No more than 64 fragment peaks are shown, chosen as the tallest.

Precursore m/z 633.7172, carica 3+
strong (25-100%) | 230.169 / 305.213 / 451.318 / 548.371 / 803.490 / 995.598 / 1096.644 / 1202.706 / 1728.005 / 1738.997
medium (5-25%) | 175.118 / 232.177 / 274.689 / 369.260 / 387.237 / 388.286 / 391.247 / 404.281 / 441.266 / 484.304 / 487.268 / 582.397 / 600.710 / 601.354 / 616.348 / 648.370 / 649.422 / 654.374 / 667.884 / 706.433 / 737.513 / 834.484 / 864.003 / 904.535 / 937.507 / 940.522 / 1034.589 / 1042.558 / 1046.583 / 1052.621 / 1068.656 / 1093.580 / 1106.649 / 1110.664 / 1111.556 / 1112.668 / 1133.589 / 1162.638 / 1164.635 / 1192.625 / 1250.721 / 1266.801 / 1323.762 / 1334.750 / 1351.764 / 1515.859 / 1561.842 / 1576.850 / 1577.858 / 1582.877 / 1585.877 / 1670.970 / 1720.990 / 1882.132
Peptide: [TMTpro]-K[TMTpro]EETPGTPK[TMTpro], 0.99
Chemical formula: C66[13C]21H146N14[15N]6O25 | Monoisotopic mass: 1898.1295 Da | Error: +0.2 ppm | Share of listed intensity explained: 46% | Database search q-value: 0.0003 | Measured neutral mass: 1898.130 Da | Order taken from the database: none
Marked peaks: [(274.689, "y2^2+"), (305.213, "whole tag"), (369.260, "b1^2+"), (451.318, "y1"), (548.371, "y2"), (649.422, "y3"), (706.433, "y4"), (737.513, "b1"), (803.490, "y5"), (904.535, "y6"), (995.598, "b3"), (1068.656, "a4"), (1096.644, "b4"), (1250.721, "b6"), (1323.762, "a7"), (1334.750, "b7-17"), (1351.764, "b7")]

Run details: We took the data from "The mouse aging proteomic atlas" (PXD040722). Sample origin: Mus musculus. Experimental condition: strain: C57BL/6J; genotype: wild type; mixed in run: ages 6, 15, 24 and 30 months. Enzyme: trypsin. Which instrument? Orbitrap Fusion Lumos.